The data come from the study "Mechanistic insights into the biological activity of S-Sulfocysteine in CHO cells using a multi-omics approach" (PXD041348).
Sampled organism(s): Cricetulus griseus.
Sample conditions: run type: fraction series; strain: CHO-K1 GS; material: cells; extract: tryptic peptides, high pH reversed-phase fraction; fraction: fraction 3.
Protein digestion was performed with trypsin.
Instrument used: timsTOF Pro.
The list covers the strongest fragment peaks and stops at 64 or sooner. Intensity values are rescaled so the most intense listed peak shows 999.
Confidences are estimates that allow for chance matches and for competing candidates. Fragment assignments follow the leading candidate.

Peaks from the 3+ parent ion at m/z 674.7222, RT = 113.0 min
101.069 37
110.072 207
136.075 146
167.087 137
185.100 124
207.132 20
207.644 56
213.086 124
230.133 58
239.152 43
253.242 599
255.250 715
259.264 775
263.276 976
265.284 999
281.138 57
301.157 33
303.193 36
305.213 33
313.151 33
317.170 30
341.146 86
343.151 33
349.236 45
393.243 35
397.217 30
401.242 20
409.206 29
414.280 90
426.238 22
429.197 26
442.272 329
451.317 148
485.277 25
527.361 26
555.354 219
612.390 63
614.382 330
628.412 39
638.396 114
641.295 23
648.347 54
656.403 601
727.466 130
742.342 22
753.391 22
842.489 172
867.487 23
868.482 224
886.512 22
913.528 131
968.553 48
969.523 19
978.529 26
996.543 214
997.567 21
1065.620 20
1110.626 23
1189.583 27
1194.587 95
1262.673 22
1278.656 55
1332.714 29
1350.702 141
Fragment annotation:
Q immonium: 101.069
H immonium: 110.072
Y immonium: 136.075
intact tag: 305.213
PDQ internal: 341.146
a1: 414.280
b1: 442.272
y1: 451.317
a2: 527.361
b2: 555.354
y2: 614.382
a3: 628.412
b3-H2O: 638.396
b9++: 648.347
b3: 656.403
y3: 727.466
y4: 842.489
b5: 868.482
y5: 913.528
b6-H2O: 978.529
b6: 996.543
b9-NH3: 1278.656
What it could be:
1. (tmtpro)-HITPDQLADLYK(tmtpro), almost certain
Modified residues: a TMTpro tag on the N-terminus and a TMTpro tag on K12 | Monoisotopic mass: 2021.1443 Da | Precursor error: +0.2 ppm | Backbone bonds with an ion: 10 of 11 | Precursor neutral mass: 2021.145 Da | Order not shown by the fragments: P4-D5